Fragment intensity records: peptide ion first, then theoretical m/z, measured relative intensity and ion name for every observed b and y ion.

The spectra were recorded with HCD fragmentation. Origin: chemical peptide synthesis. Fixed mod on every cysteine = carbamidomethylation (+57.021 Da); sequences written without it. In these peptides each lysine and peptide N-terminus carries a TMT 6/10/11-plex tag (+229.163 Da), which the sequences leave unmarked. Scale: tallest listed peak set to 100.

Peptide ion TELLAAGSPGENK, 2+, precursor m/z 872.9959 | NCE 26
331.218 18 b1
376.276 19 y1
460.260 48 b2
490.319 33 y2
573.345 59 b3
619.361 4 y3
676.383 5 y4
686.429 79 b4
757.466 72 b5
773.435 100 y5
828.503 67 b6
860.468 23 y6
885.524 24 b7
917.489 71 y7
972.556 54 b8
988.526 53 y8
1059.563 53 y9
1126.631 1 b10
1172.647 24 y10
1255.673 9 b11
1285.731 13 y11
1369.716 5 b12
1414.774 7 y12

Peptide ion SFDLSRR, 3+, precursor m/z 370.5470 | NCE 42
166.114 3 y2 2+
175.119 100 y1
209.630 9 y3 2+
266.172 55 y4 2+
317.202 68 b1
323.685 4 y5 2+
331.220 2 y2
397.219 4 y6 2+
418.252 9 y3
464.271 31 b2
531.336 2 y4
579.298 51 b3
646.363 2 y5
692.382 1 b4

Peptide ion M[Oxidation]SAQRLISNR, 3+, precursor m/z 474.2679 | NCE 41
175.119 66 y1
289.162 9 y2
376.194 66 y3
377.206 12 b1
379.735 5 y6 2+
410.221 5 b5 2+
443.764 5 y7 2+
464.238 12 b2
466.763 2 b6 2+
479.283 100 y8 2+
489.278 77 y4
522.799 69 y9 2+
523.305 25 b7 2+
535.275 7 b3
602.362 76 y5
663.333 1 b4
1044.591 2 y9
1045.603 4 b7

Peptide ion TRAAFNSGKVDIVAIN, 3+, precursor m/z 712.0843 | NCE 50
133.061 99 y1
244.163 22 b2 2+
246.145 11 y2
331.218 21 b1
445.756 11 b6 2+
487.319 18 b2
489.272 8 b7 2+
517.783 7 b8 2+
558.356 7 b3
629.393 46 b4
696.412 29 b9 2+
745.946 12 b10 2+
776.462 7 b5
803.459 100 b11 2+
890.505 10 b6
977.537 12 b7
1034.558 25 b8

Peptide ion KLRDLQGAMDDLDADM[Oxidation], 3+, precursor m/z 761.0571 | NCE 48
166.053 100 y1
281.080 40 y2
294.218 7 b1 2+
350.760 4 b2 2+
352.117 2 y3
428.810 8 b3 2+
486.324 29 b4 2+
542.866 10 b5 2+
587.428 12 b1
606.895 11 b6 2+
635.406 28 b7 2+
670.924 14 b8 2+
700.512 4 b2
736.445 4 b9 2+
793.958 13 b10 2+
851.472 14 b11 2+
971.640 2 b4

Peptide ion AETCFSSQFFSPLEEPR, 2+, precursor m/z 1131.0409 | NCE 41
175.119 33 y1
272.172 100 y2
301.207 28 b1
401.214 11 y3
430.250 40 b2
530.257 3 y4
531.298 14 b3
643.341 2 y5
691.328 24 b4
740.394 12 y6
827.426 5 y7
838.397 17 b5
925.429 13 b6
974.494 3 y8
1012.461 5 b7
1140.519 6 b8
1249.621 2 y10

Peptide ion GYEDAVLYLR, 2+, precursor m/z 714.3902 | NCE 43
175.119 93 y1
287.192 20 b1
288.203 15 y2
450.255 11 b2
451.266 12 y3
564.350 10 y4
579.298 15 b3
663.419 5 y5
694.325 100 b4
734.456 65 y6
765.362 97 b5
849.483 10 y7
864.430 66 b6
977.514 22 b7
978.525 9 y8
1140.578 2 b8
1141.589 5 y9

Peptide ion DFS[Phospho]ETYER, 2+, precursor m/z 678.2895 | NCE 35
175.119 100 y1
304.162 11 y2
345.197 52 b1
467.225 12 y3
492.266 13 b2
568.273 33 y4
697.315 16 y5

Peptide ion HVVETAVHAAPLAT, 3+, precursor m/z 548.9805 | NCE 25
120.066 47 y1
191.103 17 y2
283.187 3 b3 2+
347.708 3 b4 2+
367.229 3 b1
398.232 4 b5 2+
401.239 4 y4
433.750 3 b6 2+
466.298 4 b2
483.285 2 b7 2+
551.814 23 b8 2+
565.366 2 b3
587.333 32 b9 2+
622.851 100 b10 2+
671.377 9 b11 2+
694.409 2 b4
727.919 51 b12 2+
763.438 21 b13 2+
866.493 3 b6
965.562 7 b7

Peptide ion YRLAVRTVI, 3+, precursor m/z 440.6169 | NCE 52
132.102 30 y1
231.170 21 y2
275.171 100 b2 2+
294.197 6 y5 2+
331.713 32 b3 2+
332.218 6 y3
367.232 55 b4 2+
393.234 83 b1
416.766 21 b5 2+
488.319 11 y4
545.340 35 b7 2+
549.335 15 b2
658.425 38 y6
662.419 12 b3
733.456 14 b4
771.509 14 y7
832.524 12 b5

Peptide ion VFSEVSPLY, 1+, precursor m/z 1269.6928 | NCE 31
295.165 2 y2
329.239 27 b1
392.218 8 y3
476.307 21 b2
479.250 4 y4
563.339 19 b3
692.382 100 b4
791.450 64 b5
878.482 63 b6
975.535 3 b7
1088.619 9 b8

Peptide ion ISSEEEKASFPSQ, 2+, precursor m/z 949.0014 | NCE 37
147.076 27 y1
234.108 37 y2
331.161 74 y3
343.254 65 b1
430.286 24 b2
478.230 15 y4
517.318 11 b3
631.356 43 b7 2+
646.361 23 b4
666.874 47 b8 2+
710.390 100 b9 2+
775.404 41 b5
783.924 61 b10 2+
832.451 6 b11 2+
875.967 13 b12 2+
904.446 21 b6
993.557 8 y7
1122.599 4 y8
1251.642 4 y9
1261.704 9 b7
1332.741 6 b8
1380.684 3 y10
1419.773 7 b9
1554.749 4 y12
1566.842 2 b10

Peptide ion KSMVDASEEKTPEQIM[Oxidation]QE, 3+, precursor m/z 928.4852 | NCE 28
276.119 32 y2
403.254 7 b3 2+
423.154 64 y3
452.788 7 b4 2+
510.302 69 b5 2+
536.238 12 y4
545.820 11 b6 2+
587.428 8 b1
589.336 10 b7 2+
653.857 16 b8 2+
664.297 7 y5
718.379 15 b9 2+
890.392 35 y7
897.008 70 b10 2+
904.569 5 b4
947.532 100 b11 2+
991.440 11 y8
1019.596 13 b5
1060.579 27 b13 2+
1124.609 52 b14 2+
1181.151 47 b15 2+
1254.668 22 b16 2+
1306.708 5 b8